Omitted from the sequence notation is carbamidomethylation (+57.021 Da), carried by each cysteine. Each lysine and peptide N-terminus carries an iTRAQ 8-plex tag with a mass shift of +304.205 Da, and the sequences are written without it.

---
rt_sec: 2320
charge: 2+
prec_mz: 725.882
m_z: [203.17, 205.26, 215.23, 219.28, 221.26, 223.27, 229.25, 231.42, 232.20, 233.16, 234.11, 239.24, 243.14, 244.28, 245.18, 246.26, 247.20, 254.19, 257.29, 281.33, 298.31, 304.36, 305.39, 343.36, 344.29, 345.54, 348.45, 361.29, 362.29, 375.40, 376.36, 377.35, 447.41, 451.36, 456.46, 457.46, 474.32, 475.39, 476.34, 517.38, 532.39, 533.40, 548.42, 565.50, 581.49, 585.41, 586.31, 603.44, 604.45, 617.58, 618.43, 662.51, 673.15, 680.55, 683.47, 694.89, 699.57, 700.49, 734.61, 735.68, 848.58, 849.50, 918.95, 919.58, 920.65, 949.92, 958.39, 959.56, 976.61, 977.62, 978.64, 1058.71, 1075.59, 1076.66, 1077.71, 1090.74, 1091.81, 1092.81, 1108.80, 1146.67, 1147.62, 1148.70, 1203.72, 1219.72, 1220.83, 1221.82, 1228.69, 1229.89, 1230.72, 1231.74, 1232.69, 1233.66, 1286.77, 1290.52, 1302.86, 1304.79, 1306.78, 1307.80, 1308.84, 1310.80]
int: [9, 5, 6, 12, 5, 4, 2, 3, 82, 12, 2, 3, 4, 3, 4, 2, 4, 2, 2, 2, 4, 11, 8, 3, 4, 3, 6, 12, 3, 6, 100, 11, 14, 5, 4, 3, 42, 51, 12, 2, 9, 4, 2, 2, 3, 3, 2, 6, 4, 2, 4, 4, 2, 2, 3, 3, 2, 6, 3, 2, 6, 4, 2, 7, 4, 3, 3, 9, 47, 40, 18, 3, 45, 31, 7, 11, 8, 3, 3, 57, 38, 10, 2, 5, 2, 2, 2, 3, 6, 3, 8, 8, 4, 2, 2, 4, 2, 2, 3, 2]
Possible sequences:
- AVGW[Oxidation]NELEGR (90%)
Formula: C56[13C]7H99N18[15N]O20
Source protein: Pterin-4-alpha-carbinolamine dehydratase (Pcbd1, P61459)
Residues: 22-31
Precursor neutral mass: 1449.749 Da
Order not fixed by the main ion series: G9-R10
Assignments: 215.23 -> y2-NH3 | 232.20 -> y2 | 344.29 -> y3-NH3 | 361.29 -> y3 | 362.29 -> y3 iso1 | 376.36 -> b1 | 377.35 -> b1 iso1 | 447.41 -> a2 | 474.32 -> y4 | 475.39 -> b2 | 476.34 -> b2 iso1 | 532.39 -> b3 | 533.40 -> b3 iso1 | 585.41 -> y5-H2O | 603.44 -> y5 | 700.49 -> y6-NH3 | 734.61 -> b4 | 848.58 -> b5 | 919.58 -> y7 | 920.65 -> y7 iso1 | 959.56 -> b6-H2O | 976.61 -> y8 | 1075.59 -> y9 | 1076.66 -> y9 iso1 | 1090.74 -> b7 | 1091.81 -> b7 iso1 | 1219.72 -> b8 | 1220.83 -> b8 iso1

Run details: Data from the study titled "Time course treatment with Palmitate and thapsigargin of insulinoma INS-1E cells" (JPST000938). The sample material stems from Rattus rattus. Proteolysis: trypsin. How were the spectra acquired? On LTQ Orbitrap Velos, using CID. Expect fragment mass errors of up to 0.5 m/z.